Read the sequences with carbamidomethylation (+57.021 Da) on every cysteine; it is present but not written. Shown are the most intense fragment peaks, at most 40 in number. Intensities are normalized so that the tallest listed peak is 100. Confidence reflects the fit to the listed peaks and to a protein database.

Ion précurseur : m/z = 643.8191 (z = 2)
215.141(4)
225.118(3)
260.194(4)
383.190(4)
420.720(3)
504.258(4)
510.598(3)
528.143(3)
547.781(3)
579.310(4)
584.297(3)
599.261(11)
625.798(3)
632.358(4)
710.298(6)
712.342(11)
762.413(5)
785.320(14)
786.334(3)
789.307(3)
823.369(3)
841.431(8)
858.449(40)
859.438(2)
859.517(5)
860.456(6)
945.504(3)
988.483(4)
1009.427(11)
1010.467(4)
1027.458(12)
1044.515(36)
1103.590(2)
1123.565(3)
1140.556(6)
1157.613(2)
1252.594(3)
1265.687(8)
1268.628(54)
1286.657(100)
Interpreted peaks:
ion	m/z
y2	260.194
y4	504.258
y5	632.358
y7	858.449
y9	1044.515
y10	1157.613
y10++	579.310
b9	1027.458
b10	1140.556
y7-NH3	841.431
y7-H2O++	420.720
b2-H2O	225.118
b7-H2O++	383.190
b9-H2O	1009.427
a2	215.141
int. PEKED	599.261
Call: EIGEPEKEDLK (very high)
Modified residues: none | Molecular formula: C55H91N13O22 | Share of listed intensity explained: 38% | Bond coverage: 7 of 10 | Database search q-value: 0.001

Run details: The proteins underwent trypsin digestion. MS used: timsTOF Pro.